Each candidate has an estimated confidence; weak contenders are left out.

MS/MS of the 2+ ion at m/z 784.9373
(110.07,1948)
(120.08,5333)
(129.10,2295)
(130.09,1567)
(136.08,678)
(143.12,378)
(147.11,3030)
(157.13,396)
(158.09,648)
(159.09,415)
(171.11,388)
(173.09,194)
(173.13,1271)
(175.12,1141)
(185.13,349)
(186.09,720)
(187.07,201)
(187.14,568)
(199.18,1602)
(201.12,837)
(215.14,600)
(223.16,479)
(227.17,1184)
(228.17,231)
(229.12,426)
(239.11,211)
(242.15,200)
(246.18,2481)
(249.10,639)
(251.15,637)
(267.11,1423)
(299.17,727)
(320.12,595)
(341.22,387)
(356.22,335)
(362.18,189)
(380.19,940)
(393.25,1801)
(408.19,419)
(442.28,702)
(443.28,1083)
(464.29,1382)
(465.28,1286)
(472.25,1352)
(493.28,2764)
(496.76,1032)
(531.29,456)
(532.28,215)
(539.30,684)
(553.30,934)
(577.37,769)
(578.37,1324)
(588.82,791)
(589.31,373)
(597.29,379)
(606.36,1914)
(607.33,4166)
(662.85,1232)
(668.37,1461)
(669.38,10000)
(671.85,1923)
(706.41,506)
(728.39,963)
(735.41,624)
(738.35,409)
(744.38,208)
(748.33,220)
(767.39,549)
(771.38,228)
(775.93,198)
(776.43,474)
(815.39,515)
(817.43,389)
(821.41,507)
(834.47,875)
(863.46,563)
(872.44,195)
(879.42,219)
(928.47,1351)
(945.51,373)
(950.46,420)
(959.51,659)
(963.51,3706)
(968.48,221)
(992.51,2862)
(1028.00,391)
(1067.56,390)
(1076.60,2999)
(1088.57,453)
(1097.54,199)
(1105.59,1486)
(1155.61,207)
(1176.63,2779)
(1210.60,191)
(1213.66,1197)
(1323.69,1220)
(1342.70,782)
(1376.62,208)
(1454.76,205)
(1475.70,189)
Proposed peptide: LLEHIEQEIAFVK
Certainty: confident
Molecular formula: C73H117N17O21; Calculated mass: 1567.8610 Da; Precursor mass error: -0.6 ppm; Share of listed intensity explained: 66%; Bond coverage: 12 of 12; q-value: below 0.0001; Neutral mass: 1567.860 Da; Stretches of unproven order: none
What each peak is: 110.07 is H immonium, 120.08 is F immonium, 129.10 is y1-H2O, 130.09 is y1-NH3, 147.11 is y1, 157.13 is internal IA-CO, 185.13 is internal IA, 199.18 is a2, 223.16 is internal HI-CO, 227.17 is b2, 228.17 is y2-H2O, 239.11 is internal EH-CO, 246.18 is y2, 249.10 is internal EH-H2O, 251.15 is internal HI, 267.11 is internal EH, 356.22 is b3, 362.18 is internal LEH-H2O, 380.19 is internal LEH, 393.25 is y3, 464.29 is y4, 465.28 is a4, 493.28 is b4, 496.76 is b8++, 553.30 is b9++, 577.37 is y5, 578.37 is a5, 588.82 is b10++, 606.36 is b5, 607.33 is y10++, 662.85 is y11-H2O++, 671.85 is y11++, 706.41 is y6, 728.39 is y12++, 735.41 is b6, 775.93 is parent-H2O++, 776.43 is parent-NH3++, 834.47 is y7, 863.46 is b7, 945.51 is y8-H2O, 963.51 is y8, 992.51 is b8, 1076.60 is y9, 1088.57 is b9-NH3, 1105.59 is b9, 1176.63 is b10, 1213.66 is y10, 1323.69 is b11, 1342.70 is y11

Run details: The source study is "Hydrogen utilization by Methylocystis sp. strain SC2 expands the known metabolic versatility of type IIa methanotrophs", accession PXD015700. organism=Methylocystis hydrogenophila. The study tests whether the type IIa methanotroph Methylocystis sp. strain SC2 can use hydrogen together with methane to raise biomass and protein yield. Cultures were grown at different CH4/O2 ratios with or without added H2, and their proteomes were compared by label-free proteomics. Recorded for this sample: strain: SC2; material: cells. Enzyme: trypsin. The data come from Q Exactive.